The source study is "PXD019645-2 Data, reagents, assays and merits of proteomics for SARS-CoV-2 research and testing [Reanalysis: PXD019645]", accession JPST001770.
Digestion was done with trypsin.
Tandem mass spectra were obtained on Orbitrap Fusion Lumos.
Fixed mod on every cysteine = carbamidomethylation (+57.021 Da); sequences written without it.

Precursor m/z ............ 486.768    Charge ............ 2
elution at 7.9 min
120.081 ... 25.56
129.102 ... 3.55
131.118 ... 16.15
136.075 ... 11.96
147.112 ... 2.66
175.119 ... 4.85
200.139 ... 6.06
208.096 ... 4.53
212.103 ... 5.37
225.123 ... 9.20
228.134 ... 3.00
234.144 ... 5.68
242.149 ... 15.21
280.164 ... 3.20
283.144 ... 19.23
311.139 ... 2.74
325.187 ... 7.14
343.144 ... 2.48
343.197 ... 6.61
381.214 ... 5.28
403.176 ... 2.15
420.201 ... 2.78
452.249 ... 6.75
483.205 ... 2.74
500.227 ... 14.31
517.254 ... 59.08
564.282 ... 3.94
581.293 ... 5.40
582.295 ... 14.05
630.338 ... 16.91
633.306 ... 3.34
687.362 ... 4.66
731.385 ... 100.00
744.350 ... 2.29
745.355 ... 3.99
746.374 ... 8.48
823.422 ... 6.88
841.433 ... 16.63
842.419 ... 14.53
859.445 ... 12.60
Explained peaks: 175.119 (y1+); 212.103 (internal-PN); 225.123 (b2-NH3+); 242.149 (b2+); 325.187 (b3-H2O+); 343.144 (internal-PNM); 343.197 (b3+); 403.176 (y3-NH3+); 420.201 (y3+); 500.227 (y4-NH3+); 517.254 (y4+); 630.338 (y5+); 731.385 (y6+); 841.433 (y7-H2O+); 842.419 (y7-NH3+); 859.445 (y7+)
Best hit: IQTLPNMR
Estimated probability: 0.99
Matched intensity: 63%; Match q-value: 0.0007; Order not shown by the fragments: N6-M7